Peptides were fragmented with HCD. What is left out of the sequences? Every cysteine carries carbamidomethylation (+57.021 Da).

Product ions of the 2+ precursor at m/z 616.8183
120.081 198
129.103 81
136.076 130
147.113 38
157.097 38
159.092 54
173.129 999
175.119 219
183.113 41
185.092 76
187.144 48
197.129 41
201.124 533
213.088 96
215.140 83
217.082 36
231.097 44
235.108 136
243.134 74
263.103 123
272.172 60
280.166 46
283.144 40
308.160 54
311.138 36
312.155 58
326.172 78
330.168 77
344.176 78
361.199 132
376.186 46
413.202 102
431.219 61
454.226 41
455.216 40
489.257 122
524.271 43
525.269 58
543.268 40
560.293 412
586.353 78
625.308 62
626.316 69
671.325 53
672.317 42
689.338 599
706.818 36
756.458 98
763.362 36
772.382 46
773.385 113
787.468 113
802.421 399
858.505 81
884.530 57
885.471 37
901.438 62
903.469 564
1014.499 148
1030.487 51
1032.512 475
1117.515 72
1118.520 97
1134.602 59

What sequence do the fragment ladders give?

The neutral mass calculated from the precursor m/z 616.8183 and charge 2+ is 1231.622 Da.

Stepping through the y ions from the C-terminus, beginning from water plus a proton (19.018):
y1 175.119: +156.101 = R
y2 361.199: +186.080 = W
y3 489.257: +128.058 = Q
y4 560.293: +71.036 = A
y5 689.338: +129.045 = E
y6 802.421: +113.083 = L/I
y7 903.469: +101.048 = T
y8 1032.512: +129.043 = E
Gap between the last y ion and the whole peptide (MH+): 200.12 = maybe L/I + S, or T + V; order not shown

b series, N-terminal end first, starting from the mass of a proton (1.007):
b2 201.124: +200.117 = maybe L/I + S, or T + V; order not shown
b3 330.168: +129.044 = E
b4 431.219: +101.051 = T

What the steps support is [200.117]ETLEAQWR; they leave the rest open. Read L as L or I.

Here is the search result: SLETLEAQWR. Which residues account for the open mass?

- SL: calculated 200.116, observed 200.117
Peptide mass: 1231.620 Da (calculated).

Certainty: high
Assigned peaks: 159.09 is W immonium, 173.13 is a2+, 175.12 is y1+, 183.11 is b2-H2O+, 187.14 is int. TL-CO, 197.13 is int. TL-H2O, 201.12 is b2+, 213.09 is int. ET-H2O, 215.14 is int. TL, 231.10 is int. ET, 243.13 is int. LE, 312.16 is b3-H2O+, 330.17 is b3+, 344.18 is y2-NH3+, 361.20 is y2+, 413.20 is b4-H2O+, 431.22 is b4+, 489.26 is y3+, 543.27 is y4-NH3+, 560.29 is y4+, 671.33 is y5-H2O+, 672.32 is y5-NH3+, 689.34 is y5+, 802.42 is y6+, 903.47 is y7+, 1014.50 is y8-H2O+, 1032.51 is y8+